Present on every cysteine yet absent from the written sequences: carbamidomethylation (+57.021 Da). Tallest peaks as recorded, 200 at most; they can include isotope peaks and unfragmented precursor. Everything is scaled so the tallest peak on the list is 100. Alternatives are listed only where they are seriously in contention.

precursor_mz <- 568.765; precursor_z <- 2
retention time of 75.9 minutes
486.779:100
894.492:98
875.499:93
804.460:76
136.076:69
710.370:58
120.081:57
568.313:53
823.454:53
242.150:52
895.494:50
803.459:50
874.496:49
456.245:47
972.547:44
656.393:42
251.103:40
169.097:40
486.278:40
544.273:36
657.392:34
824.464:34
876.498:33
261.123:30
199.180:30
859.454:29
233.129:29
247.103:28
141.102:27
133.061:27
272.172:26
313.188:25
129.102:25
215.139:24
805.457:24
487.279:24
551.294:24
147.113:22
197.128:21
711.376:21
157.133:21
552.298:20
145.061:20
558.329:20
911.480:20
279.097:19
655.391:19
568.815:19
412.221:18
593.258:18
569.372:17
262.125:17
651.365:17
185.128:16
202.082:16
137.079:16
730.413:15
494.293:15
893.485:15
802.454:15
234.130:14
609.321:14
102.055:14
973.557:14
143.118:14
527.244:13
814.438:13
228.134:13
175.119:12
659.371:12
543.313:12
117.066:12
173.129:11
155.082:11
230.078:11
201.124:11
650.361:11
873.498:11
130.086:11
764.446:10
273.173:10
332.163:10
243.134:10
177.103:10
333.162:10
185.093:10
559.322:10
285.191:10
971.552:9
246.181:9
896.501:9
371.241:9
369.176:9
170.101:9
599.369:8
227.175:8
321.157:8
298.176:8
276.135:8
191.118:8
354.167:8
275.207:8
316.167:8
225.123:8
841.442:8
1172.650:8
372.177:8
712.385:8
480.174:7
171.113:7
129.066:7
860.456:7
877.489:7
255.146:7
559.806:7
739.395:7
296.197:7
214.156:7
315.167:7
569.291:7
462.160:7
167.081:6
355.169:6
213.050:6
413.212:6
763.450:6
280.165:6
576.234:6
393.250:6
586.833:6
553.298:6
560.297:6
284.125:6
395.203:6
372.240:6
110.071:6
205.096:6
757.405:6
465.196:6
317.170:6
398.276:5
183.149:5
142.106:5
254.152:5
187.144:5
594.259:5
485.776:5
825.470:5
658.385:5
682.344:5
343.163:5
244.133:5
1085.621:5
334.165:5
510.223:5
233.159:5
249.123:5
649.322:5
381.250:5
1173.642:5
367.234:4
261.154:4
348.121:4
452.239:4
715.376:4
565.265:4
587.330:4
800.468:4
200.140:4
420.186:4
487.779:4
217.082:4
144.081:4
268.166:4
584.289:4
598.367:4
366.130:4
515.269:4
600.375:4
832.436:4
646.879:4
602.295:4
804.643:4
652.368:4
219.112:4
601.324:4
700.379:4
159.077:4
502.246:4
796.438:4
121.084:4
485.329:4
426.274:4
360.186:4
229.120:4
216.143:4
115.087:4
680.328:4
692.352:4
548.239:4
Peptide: DYSNLPSINN [probable]
Mods: none; Elemental formula: C48H73N13O19; Backbone bonds with an ion: 7 of 9; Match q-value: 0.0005
Peak labels:
y1 133.06
immonium Y 136.08
immonium Y+i 137.08
y2-17 230.08
y2 247.10
a2 251.10
b2 279.10
y3-17 343.16
b3-18 348.12
y3 360.19
b3 366.13
b4-18 462.16
b4 480.17
y5-17 527.24
y5 544.27
a5 565.27
b5-17 576.23
b5 593.26
b5+i 594.26
Probable second peptide in the scan: SGGFALSLIEATPADKK [z=3] - b2 145.06, y1 147.11, b3 202.08, y2 275.21, b5 420.19, y5 558.33, y6 659.37, y7 730.41, y8 859.45, y10 1085.62, y11 1172.65

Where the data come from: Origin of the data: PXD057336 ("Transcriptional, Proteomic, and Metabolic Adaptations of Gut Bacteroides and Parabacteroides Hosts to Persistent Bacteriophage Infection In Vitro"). The enzyme used for digestion was trypsin. Mass spectrometer Orbitrap Exploris 480, fragmentation HCD.